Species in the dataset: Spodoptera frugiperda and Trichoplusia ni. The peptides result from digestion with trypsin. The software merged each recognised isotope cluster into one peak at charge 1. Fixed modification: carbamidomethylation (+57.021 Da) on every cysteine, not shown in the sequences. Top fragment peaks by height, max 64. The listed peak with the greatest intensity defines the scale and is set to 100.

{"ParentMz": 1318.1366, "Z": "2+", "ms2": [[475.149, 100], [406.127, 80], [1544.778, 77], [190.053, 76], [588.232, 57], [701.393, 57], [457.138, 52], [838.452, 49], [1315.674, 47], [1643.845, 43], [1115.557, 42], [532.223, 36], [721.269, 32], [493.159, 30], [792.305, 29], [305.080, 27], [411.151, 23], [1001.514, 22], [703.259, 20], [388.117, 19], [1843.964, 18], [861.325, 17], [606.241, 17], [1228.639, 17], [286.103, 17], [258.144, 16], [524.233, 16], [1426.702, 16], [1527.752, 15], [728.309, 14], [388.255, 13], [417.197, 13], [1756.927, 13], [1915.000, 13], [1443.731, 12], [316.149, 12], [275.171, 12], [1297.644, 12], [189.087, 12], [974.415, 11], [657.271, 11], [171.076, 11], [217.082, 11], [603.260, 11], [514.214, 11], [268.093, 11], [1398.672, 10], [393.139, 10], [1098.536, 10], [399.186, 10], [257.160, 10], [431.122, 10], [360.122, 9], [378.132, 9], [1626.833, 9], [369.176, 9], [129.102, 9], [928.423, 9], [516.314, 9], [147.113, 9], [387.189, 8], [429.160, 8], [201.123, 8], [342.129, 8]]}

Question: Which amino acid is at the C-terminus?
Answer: K, lysine.

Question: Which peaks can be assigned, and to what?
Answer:
129.10	y1-18
147.11	y1
171.08	int. TS-18
189.09	int. TS
190.05	b1
201.12	int. SL
217.08	int. DT
257.16	y2-18
258.14	y2-17
275.17	y2
305.08	b2
316.15	int. SLD
342.13	b3-64
378.13	a3
387.19	int. SLDA
388.12	b3-18
388.26	y3
406.13	b3
417.20	int. DTSL
429.16	b4-64
475.15	b4-18
493.16	b4
516.31	y4
588.23	b5-18
606.24	b5
657.27	b6-64
701.39	y6
703.26	b6-18
721.27	b6
728.31	b7-64
792.31	b7
838.45	y7
861.33	b8-18
928.42	b9-64
974.42	b9-18
1001.51	y8
1098.54	y9-17
1115.56	y9
1228.64	y10
1315.67	y11
1426.70	y12-17
1443.73	y12
1527.75	y13-17
1544.78	y13
1626.83	y14-17
1643.85	y14
1756.93	y15
1843.96	y16
1915.00	y17

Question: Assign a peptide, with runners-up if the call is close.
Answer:
#1 [Acetyl]-M[Oxidation]DTSLDASLVTQSINYHGQQLQK - 0.99